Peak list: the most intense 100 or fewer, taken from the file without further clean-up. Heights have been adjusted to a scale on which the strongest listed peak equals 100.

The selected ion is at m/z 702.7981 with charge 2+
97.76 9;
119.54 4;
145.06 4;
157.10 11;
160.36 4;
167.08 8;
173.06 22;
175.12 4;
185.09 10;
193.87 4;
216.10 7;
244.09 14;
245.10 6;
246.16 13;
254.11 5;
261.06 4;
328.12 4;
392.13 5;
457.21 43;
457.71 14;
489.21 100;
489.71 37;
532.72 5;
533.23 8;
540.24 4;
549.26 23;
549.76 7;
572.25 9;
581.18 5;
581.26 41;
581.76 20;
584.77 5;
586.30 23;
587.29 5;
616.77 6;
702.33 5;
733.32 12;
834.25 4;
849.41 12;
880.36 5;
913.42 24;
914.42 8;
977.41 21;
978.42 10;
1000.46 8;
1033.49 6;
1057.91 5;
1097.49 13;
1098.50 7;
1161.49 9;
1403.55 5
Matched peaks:
* 175.12 = y1 +R
* 246.16 = y2 +A
* 586.30 = y5 +PNE
* 733.32 = y6 +M(ox)
* 880.36 = y7 +M(ox)
* 977.41 = y8 +P
* 489.21 = y8++
* 532.72 = y9++ +S
* 1161.49 = y10 +P
* 581.26 = y10++
* 616.77 = y11++ +A
* 173.06 = b2 +DG
* 244.09 = b3 +A
* 913.42 = y8-CH4SO
* 457.21 = y8-CH4SO++
* 549.26 = y10-CH4SO++
* 572.25 = y10-H2O++
* 584.77 = y11-CH4SO++
* 145.06 = a2
* 216.10 = a3
* 157.10 = internal PS-CO
* 167.08 = internal PS-H2O
* 185.09 = internal PS
* 245.10 = internal PM(ox)
* 392.13 = internal PM(ox)M(ox)
* 457.71 = y8-CH4SO++ isotope
* 489.71 = y8++ isotope
* 549.76 = y10-CH4SO++ isotope
* 581.76 = y10++ isotope
* 587.29 = y5 isotope
* 914.42 = y8-CH4SO isotope
* 978.42 = y8 isotope
Possible sequences:
  DGAPSPM(ox)M(ox)PNEAR (99%)
PTMs: oxidation on M7 and oxidation on M8; Theoretical neutral mass: 1403.5810 Da; Error: +0.5 ppm; Intensity explained: 82%; Protein: DNA-directed RNA polymerase II subunit RPB2 (POLR2B, P30876); Observed mass: 1403.582 Da

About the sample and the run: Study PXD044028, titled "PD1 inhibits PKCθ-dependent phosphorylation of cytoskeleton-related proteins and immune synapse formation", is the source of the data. The sample derives from Homo sapiens. The study asks which intracellular pathways PD1 engagement targets in primary human T cells, using phosphoproteomics and PKCθ co-immunoprecipitation. These runs are PKCθ immunoprecipitates from CD4 T cells triggered with TCR-stimulatory beads carrying PDL1 (PD1 triggering) or a control protein (TACI). Experimental condition: material: primary CD4 T cells; extract: anti-PKCθ immunoprecipitation. The proteins had been digested by trypsin.